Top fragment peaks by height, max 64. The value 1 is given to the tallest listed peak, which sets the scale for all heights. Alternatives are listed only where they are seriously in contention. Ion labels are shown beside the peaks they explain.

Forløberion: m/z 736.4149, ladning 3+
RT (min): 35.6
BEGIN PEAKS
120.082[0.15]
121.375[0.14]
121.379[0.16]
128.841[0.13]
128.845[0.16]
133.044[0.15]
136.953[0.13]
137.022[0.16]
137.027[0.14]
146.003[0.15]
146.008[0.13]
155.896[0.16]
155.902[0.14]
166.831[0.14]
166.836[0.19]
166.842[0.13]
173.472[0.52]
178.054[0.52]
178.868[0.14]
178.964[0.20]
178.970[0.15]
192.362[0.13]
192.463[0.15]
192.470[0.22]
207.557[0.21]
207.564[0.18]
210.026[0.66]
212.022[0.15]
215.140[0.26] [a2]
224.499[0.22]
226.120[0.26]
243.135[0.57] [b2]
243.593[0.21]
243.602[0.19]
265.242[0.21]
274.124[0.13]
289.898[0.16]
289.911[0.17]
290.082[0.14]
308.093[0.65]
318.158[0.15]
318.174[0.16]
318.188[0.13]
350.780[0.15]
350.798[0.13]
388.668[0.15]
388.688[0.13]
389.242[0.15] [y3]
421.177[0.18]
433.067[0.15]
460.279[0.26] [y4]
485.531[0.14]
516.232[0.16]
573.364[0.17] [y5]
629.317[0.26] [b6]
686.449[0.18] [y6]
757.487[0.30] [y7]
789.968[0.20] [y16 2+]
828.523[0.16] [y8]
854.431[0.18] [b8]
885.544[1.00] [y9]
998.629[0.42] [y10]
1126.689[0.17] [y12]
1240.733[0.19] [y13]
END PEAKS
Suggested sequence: IEISGEPQINGALGAALIALEK
Confidence: 0.99
PTMs: none | Theoretical neutral mass: 2206.2209 Da | Error: +0.9 ppm | Backbone bonds with an ion: 13 of 21 | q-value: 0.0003 | Source protein: Benzoyl-CoA reductase subunit BadG (KsCSTR_15220, Q1Q1I6) | Position in protein: 235-256 | Protein's organism: Kuenenia stuttgartiensis | Order not fixed by the main ion series: I1-E2, I3-E6, P7-Q8, G11-A12, L20-K22

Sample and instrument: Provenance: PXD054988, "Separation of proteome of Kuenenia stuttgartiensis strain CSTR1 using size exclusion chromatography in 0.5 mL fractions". Sample origin: Candidatus Kuenenia stuttgartensis. Sample conditions: run type: fraction series; strain: CSTR1; material: cell extract; extract: size exclusion fraction F3 (0.5 mL); fraction: F3. For digestion, trypsin was used. The instrument was Orbitrap Fusion, and the fragmentation method was HCD.